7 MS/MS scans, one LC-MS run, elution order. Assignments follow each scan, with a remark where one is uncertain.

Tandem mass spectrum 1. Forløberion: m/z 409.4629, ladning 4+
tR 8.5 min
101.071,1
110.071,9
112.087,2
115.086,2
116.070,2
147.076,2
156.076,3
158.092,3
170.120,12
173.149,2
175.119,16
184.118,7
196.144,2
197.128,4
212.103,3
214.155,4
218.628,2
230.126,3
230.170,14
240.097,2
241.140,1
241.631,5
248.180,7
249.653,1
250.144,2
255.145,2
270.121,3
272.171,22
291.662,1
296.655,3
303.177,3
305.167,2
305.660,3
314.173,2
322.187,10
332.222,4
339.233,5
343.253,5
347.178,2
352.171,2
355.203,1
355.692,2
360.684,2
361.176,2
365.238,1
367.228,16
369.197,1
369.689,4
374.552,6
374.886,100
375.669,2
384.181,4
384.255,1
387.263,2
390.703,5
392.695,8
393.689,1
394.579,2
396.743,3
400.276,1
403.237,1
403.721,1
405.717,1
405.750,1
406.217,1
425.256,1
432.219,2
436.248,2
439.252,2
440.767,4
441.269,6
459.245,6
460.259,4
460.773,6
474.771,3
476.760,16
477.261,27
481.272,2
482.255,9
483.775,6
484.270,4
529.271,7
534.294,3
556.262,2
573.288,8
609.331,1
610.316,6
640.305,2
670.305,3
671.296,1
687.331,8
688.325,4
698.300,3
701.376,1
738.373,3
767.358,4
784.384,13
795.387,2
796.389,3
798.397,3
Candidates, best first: {"[+229.1629]-HN[+0.9840]QQIPNNHFR": "90%", "[+229.1629]-HNQ[+0.9840]QIPNNHFR": "5%"}
Share of listed intensity explained: 34%
Fragment assignments under the best match: Q immonium at 101.071, H immonium at 110.071, R-NH3 immonium at 112.087, y1-NH3 at 158.092, y1 at 175.119, b1++ at 184.118, y3++ at 230.126, whole tag at 230.170, b2++ at 241.631, b3-H2O++ at 296.655, b3++ at 305.660, y2 at 322.187, a1 at 339.233, b4-H2O++ at 360.684, b4-NH3++ at 361.176, b1 at 367.228, b4++ at 369.689, y6-NH3++ at 384.181, y6++ at 392.695, y3 at 459.245, b2 at 482.255, y4-NH3 at 556.262, y4 at 573.288, b3 at 610.316, y5-NH3 at 670.305, y5 at 687.331, b4 at 738.373, y6-NH3 at 767.358, y6 at 784.384

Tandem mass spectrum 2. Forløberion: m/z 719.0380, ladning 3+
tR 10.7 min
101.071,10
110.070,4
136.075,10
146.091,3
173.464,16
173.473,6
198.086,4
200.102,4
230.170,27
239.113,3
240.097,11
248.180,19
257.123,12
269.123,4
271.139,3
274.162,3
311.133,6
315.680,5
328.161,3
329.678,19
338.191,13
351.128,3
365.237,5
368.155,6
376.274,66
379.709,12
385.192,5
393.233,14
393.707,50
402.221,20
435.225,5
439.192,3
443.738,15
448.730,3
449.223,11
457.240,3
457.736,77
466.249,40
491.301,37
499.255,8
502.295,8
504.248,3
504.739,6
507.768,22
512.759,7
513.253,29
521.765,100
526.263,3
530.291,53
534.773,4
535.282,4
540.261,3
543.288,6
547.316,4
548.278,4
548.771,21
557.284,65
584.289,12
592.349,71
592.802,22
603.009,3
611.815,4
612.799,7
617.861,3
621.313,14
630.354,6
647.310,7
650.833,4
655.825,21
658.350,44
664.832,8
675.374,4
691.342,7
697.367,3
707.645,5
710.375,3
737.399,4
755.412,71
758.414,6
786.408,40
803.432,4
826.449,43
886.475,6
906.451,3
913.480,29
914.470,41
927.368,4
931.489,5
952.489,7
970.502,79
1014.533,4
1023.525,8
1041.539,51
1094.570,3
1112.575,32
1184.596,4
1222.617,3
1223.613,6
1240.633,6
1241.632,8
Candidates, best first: {"[+229.1629]-YHQQQQAAGSAYTDK[+229.1629] as its M+1 isotope": "99%"}
Share of listed intensity explained: 81%
Fragment assignments: Q immonium at 101.071, H immonium at 110.070, Y immonium at 136.075, internal QA at 200.102, whole tag at 230.170, internal QQ at 257.123, internal QAA at 271.139, internal QQA at 328.161, b3++ at 329.678, a1 at 365.237, y1 at 376.274, b4-NH3++ at 385.192, b1 at 393.233, b4++ at 393.707, b5-H2O++ at 448.730, b5-NH3++ at 449.223, y6++ at 457.240, b5++ at 457.736, y2 at 491.301, a2 at 502.295, b6-H2O++ at 512.759, b6-NH3++ at 513.253, b6++ at 521.765, b2 at 530.291, b7-H2O++ at 548.278, b7-NH3++ at 548.771, b7++ at 557.284, b8-NH3++ at 584.289, y3 at 592.349, b8++ at 592.802, y10-H2O++ at 611.815, b9-NH3++ at 612.799, b9++ at 621.313, a3 at 630.354, b10-H2O++ at 655.825, b3 at 658.350, b10++ at 664.832, b11-H2O++ at 691.342, y4-H2O at 737.399, y4 at 755.412, a4 at 758.414, b4 at 786.408, y5 at 826.449, a5 at 886.475, y6 at 913.480, b5 at 914.470, y7-H2O at 952.489, y7 at 970.502, y8-H2O at 1023.525, y8 at 1041.539, y9-H2O at 1094.570, y9 at 1112.575, b8 at 1184.596, y10-H2O at 1222.617, b9-H2O at 1223.613, y10 at 1240.633, y10 isotope at 1241.632

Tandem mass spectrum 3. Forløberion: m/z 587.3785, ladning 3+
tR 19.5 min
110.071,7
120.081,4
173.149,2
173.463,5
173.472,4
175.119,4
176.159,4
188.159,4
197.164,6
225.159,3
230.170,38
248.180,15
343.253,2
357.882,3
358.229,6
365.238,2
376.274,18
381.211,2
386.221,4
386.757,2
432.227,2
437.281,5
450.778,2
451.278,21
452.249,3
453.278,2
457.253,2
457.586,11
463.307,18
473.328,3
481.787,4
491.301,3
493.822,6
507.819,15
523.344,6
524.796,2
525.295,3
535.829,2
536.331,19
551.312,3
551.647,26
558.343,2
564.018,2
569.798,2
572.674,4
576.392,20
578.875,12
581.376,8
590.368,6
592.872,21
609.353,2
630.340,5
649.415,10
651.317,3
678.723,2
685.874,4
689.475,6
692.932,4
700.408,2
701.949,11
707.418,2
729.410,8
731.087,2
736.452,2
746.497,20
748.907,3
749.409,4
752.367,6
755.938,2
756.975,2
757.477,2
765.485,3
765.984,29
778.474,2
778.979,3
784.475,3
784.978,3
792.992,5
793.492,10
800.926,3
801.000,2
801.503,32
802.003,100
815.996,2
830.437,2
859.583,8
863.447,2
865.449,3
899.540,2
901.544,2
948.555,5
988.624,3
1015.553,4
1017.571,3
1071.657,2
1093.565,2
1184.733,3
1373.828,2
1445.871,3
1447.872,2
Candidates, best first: {"[+229.1629]-QK[+229.1629]E[+57.0215]LGILSK[+229.1629]": "75%"}
Fragment assignments: whole tag at 230.170, b1 at 358.229, y5-NH3++ at 365.238, y1 at 376.274, b3++ at 451.278, y2 at 463.307, b4++ at 507.819, b5++ at 536.331, y3 at 576.392, precursor-H2O+++ at 581.376, b6++ at 592.872, b7++ at 649.415, y4 at 689.475, b8++ at 692.932, y8++ at 701.949, y5 at 746.497, y6 at 859.583, b3 at 901.544, b5 at 1071.657, b6 at 1184.733

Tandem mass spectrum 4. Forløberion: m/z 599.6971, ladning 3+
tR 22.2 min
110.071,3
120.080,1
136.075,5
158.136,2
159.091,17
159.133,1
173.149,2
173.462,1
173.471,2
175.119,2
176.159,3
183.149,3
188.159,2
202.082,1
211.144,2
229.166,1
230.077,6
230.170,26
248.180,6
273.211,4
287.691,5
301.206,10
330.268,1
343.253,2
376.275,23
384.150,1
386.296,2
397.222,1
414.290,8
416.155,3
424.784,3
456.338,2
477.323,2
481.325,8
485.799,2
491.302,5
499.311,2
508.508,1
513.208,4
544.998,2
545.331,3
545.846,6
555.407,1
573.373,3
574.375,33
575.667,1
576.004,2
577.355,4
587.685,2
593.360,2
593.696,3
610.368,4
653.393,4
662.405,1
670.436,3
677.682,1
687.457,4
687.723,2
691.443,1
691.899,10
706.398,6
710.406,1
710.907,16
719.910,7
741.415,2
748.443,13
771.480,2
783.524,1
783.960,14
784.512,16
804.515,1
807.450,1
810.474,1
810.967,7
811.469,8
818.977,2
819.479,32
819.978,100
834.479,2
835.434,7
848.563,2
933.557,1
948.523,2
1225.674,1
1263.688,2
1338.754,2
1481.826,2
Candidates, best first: {"[+229.1629]-ALYEEIK[+229.1629]DK[+229.1629] as its M+1 isotope": "99%"}
Share of listed intensity explained: 34%
Fragment assignments: Y immonium at 136.075, whole tag at 230.170, a1 at 273.211, b1 at 301.206, y1 at 376.275, a2 at 386.296, b2 at 414.290, y3++ at 424.784, y4++ at 481.325, y2 at 491.302, y5++ at 545.846, b3 at 577.355, precursor-H2O+++ at 593.360, precursor-H2O+++ isotope at 593.696, y6++ at 610.368, b7++ at 653.393, y7++ at 691.899, b4 at 706.398, b8++ at 710.907, y8++ at 748.443, b5 at 835.434, y3 at 848.563, b6 at 948.523

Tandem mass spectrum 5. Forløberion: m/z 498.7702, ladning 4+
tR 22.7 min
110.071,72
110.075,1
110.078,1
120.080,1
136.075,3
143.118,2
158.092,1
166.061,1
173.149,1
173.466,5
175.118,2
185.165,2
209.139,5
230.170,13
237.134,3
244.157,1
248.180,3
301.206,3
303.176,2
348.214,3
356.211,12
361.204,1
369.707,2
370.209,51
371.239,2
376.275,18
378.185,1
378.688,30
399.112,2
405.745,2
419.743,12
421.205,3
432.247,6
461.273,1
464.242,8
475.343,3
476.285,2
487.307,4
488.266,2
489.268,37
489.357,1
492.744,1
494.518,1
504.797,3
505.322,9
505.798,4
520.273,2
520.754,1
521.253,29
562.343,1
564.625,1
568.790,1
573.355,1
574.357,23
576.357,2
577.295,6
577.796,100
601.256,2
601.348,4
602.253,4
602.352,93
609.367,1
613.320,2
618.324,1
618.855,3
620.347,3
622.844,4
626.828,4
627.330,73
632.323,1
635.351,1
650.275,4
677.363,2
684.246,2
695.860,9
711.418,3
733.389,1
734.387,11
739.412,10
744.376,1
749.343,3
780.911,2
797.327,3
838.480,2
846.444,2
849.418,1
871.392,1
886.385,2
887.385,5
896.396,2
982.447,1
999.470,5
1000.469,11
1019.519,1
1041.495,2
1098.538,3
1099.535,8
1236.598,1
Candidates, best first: {"[+229.1629]-AMGLHVIGIDGGDEK[+229.1629] with a sodium ion in place of a proton (+21.982 Da) (unlocalised)": "90%"}
Fragment assignments: H immonium at 110.071, internal HV-CO at 209.139, whole tag at 230.170, internal HV at 237.134, y2-H2O++ at 244.157, b1 at 301.206, b5-H2O++ at 361.204, b5++ at 370.209, y1 at 376.275, b6++ at 419.743, internal IGID[+21.9819] at 421.205, b2 at 432.247, a3 at 461.273, y11+++ at 464.242, b7++ at 476.285, y2-H2O at 487.307, b3 at 489.268, y7++ at 492.744, precursor-NH3++++ at 494.518, b8++ at 504.797, y2 at 505.322, y8++ at 521.253, y14+++ at 564.625, y9-H2O++ at 568.790, a4 at 574.357, y9++ at 577.796, b4 at 602.352, y10-H2O++ at 618.324, y3 at 620.347, y10++ at 627.330, y4 at 677.363, y11++ at 695.860, a5 at 711.418, y5 at 734.387, b5 at 739.412, b13++ at 744.376, y13++ at 780.911, b6 at 838.480, y6 at 871.392, y8 at 1041.495

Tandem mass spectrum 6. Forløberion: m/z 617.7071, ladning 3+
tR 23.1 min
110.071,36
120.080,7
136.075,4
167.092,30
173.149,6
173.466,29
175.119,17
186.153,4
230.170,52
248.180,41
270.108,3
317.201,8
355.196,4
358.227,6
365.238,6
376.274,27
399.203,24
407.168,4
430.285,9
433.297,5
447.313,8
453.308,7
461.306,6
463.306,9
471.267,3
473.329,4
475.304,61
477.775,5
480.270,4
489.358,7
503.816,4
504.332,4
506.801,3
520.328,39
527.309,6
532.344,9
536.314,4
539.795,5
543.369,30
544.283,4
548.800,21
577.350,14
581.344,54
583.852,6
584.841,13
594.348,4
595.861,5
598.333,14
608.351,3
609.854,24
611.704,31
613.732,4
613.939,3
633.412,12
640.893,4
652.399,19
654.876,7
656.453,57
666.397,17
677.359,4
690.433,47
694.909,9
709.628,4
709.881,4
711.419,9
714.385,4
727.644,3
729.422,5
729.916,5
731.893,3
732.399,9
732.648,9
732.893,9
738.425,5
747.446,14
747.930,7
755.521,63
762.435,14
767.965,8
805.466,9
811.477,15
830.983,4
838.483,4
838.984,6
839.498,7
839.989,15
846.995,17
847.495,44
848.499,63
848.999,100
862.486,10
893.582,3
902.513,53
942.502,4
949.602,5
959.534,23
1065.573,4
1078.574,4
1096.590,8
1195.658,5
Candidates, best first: {"[+229.1629]-SLLLVH[+57.0215]PDGLGSK[+229.1629]": "75%"}
Fragment assignments: H immonium at 110.071, whole tag at 230.170, internal PDG at 270.108, b1 at 317.201, y1 at 376.274, internal H[+57.0215]PD at 407.168, b2 at 430.285, y2 at 463.306, b6++ at 475.304, y3 at 520.328, y8-H2O++ at 539.795, b3 at 543.369, y8++ at 548.800, b8++ at 581.344, y9++ at 598.333, b9++ at 609.854, precursor-H2O+++ at 611.704, y4 at 633.412, y10++ at 654.876, b4 at 656.453, b10++ at 666.397, y5 at 690.433, b11++ at 694.909, y11++ at 711.419, b12-H2O++ at 729.422, b12++ at 738.425, b5 at 755.521, y12++ at 767.965, y6 at 805.466, y7 at 902.513, b6 at 949.602, y8-H2O at 1078.574, y8 at 1096.590, y9 at 1195.658

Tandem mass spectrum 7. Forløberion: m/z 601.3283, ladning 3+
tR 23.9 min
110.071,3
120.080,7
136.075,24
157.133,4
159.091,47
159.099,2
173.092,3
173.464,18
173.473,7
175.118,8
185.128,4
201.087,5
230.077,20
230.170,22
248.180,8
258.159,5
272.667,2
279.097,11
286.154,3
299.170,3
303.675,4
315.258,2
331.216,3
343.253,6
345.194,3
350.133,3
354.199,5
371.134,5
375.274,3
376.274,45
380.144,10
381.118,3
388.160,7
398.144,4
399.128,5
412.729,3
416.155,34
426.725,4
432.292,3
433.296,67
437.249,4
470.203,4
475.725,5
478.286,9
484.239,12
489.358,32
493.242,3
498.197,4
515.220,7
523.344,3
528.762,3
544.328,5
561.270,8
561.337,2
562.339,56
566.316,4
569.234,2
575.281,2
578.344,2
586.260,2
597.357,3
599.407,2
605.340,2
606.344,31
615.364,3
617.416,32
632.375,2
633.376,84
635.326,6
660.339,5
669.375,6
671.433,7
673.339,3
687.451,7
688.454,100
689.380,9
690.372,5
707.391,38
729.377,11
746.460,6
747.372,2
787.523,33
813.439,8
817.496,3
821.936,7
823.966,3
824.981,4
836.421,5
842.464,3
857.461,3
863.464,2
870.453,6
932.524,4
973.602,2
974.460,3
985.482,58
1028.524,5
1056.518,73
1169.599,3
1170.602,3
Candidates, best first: {"[+229.1629]-TFQTYN[+0.9840]AIAEGK[+229.1629]": "99%"}
Share of listed intensity explained: 52%
Fragment assignments: F immonium at 120.080, Y immonium at 136.075, internal AI-CO at 157.133, internal AE-CO at 173.092, internal AI at 185.128, internal AE at 201.087, whole tag at 230.170, y3-H2O++ at 272.667, internal YN[+0.9840] at 279.097, b1 at 331.216, internal YN[+0.9840]A at 350.133, y1 at 376.274, internal TYN[+0.9840] at 380.144, y2 at 433.296, b2 at 478.286, y3-H2O at 544.328, y3 at 562.339, a3 at 578.344, b3 at 606.344, y4-H2O at 615.364, y4 at 633.376, b4-H2O at 689.380, b4 at 707.391, y5 at 746.460, y6 at 817.496, a5 at 842.464, b5 at 870.453, y7 at 932.524, b6 at 985.482, a7 at 1028.524, b7 at 1056.518, b8 at 1169.599, b8 isotope at 1170.602

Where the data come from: Biological source: Thermochaetoides thermophila. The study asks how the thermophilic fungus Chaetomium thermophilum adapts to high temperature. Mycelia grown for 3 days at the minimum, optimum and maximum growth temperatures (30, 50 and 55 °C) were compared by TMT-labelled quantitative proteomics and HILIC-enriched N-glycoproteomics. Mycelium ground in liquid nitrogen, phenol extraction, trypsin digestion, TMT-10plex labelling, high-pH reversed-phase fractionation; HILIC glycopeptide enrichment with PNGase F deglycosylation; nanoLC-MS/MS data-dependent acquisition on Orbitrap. The proteins were cleaved with trypsin. Acquisition: HCD on Q Exactive Plus.